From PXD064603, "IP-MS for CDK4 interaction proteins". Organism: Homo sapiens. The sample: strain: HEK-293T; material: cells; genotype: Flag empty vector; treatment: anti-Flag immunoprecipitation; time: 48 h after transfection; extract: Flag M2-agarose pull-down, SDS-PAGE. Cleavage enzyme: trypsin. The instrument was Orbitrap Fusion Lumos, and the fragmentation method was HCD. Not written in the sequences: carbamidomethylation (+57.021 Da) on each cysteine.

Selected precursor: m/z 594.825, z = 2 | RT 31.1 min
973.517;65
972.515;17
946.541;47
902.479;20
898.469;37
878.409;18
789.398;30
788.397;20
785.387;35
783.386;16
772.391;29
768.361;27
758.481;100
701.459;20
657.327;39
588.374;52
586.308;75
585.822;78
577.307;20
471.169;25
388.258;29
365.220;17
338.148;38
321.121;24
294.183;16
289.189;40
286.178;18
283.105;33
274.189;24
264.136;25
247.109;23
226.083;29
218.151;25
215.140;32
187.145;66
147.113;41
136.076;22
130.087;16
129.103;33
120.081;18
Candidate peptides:
  QNGMGLSIVAAK (99%)
Mods: none
Formula: C50H89N15O16S
Intensity explained: 50%
Backbone bonds with an ion: 8 of 11
Taxon: Homo sapiens
Measured neutral mass: 1187.635 Da
Residues whose order the peaks leave open: Q1-N2, G3-M4, S7-I8
Fragment ions:
758.481 → y8
585.822 → prec-18^2+
586.308 → prec-17^2+
588.374 → y6
946.541 → y10
147.113 → y1
289.189 → y3
283.105 → b3-17
129.103 → y1-18
226.083 → b2-17
388.258 → y4
471.169 → b5-17
218.151 → y2
701.459 → y7
286.178 → y6-17^2+
130.087 → y1-17
783.386 → b8-18